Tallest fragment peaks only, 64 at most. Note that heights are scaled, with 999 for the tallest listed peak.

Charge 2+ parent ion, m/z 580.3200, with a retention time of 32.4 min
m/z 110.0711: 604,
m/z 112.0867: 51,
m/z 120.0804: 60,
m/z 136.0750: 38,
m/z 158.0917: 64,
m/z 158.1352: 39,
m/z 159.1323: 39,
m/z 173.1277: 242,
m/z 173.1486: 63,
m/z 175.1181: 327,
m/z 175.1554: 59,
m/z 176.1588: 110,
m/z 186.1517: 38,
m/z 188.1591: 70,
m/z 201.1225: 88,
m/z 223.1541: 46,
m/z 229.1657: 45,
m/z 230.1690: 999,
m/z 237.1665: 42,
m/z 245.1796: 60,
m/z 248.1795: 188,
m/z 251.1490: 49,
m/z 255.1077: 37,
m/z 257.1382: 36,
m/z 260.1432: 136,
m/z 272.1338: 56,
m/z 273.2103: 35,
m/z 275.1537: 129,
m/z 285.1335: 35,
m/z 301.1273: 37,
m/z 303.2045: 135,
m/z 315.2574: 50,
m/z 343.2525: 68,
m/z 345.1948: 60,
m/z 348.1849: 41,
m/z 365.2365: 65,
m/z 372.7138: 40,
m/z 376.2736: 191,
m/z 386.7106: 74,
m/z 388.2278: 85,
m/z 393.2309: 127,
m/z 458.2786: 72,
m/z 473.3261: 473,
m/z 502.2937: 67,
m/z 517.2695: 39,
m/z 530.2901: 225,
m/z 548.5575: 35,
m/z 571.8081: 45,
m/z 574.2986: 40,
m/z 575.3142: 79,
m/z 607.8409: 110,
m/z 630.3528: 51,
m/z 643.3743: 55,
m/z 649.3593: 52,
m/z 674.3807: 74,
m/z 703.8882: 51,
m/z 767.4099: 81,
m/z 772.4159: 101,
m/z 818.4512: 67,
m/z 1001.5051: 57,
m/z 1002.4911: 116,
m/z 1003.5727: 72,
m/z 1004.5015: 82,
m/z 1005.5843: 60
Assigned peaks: 175.1181 is y1 | 388.2278 is y3 | 517.2695 is y4 | 630.3528 is y5 | 767.4099 is y6 | 393.2309 is b1 | 530.2901 is b2 | 643.3743 is b3 | 772.4159 is b4 | 386.7106 is b4++ | 158.0917 is y1-NH3 | 272.1338 is y2-NH3 | 365.2365 is a1 | 502.2937 is a2 | 571.8081 is parent-NH3++ | 110.0711 is imm(H) | 112.0867 is imm(R-NH3) | 136.0750 is imm(Y) | 230.1690 is whole tag
Possible peptides:
* [TMT6plex]-YHIEVNR (98%)
Molecular formula: C49[13C]4H83N14[15N]O14; Monoisotopic mass: 1158.6348 Da; Explained intensity: 46%; Bonds covered: 5 of 6; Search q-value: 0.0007; Protein match: 116 kDa U5 small nuclear ribonucleoprotein component (Eftud2, O08810); Neutral mass: 1158.625 Da; Order not fixed by the main ion series: V5-N6

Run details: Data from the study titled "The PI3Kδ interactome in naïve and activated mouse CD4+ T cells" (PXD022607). Sample species: Mus musculus. Conditions of this sample: material: CD4+ T cell blasts; extract: streptavidin affinity purification; mixed: p110δ-AviTag vs control pull-down, unstimulated vs TCR-stimulated. Digested with trypsin. The spectra come from Q Exactive Plus, and fragmentation was by HCD.